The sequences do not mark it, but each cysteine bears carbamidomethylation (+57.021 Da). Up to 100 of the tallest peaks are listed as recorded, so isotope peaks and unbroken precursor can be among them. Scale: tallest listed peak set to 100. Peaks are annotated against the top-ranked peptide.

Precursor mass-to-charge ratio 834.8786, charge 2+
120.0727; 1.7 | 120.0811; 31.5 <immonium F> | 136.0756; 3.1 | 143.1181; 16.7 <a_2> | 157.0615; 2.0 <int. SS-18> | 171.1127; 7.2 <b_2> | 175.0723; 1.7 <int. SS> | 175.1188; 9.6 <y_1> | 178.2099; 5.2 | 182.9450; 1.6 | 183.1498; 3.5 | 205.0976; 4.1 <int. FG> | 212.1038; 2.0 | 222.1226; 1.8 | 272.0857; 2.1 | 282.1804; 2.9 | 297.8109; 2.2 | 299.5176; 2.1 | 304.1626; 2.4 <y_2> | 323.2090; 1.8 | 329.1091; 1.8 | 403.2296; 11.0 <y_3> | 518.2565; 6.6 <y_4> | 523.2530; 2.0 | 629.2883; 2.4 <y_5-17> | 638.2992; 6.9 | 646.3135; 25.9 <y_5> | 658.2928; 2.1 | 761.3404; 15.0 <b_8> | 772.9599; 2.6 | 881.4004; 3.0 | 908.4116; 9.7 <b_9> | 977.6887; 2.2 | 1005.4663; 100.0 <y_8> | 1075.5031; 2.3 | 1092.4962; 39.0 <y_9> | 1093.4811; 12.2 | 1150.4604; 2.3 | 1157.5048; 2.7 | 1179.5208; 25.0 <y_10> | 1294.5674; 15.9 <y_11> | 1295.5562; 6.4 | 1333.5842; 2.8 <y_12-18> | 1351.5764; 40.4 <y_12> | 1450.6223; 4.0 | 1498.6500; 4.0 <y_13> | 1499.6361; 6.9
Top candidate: GIFGN(+0.98)SSPFDQDVER, high, 99%
Mods: deamidation on N5 | Calculated monoisotopic mass: 1667.7427 Da | Intensity explained: 81% | Bond coverage: 13 of 14 | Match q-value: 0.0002 | Neutral mass: 1667.743 Da

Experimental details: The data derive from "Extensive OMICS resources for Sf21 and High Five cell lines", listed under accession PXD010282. Species in the dataset: Spodoptera frugiperda and Trichoplusia ni. Protease used: trypsin. Peaks come from MaxQuant's processed lists, in which most multiply charged fragments are given as 1+.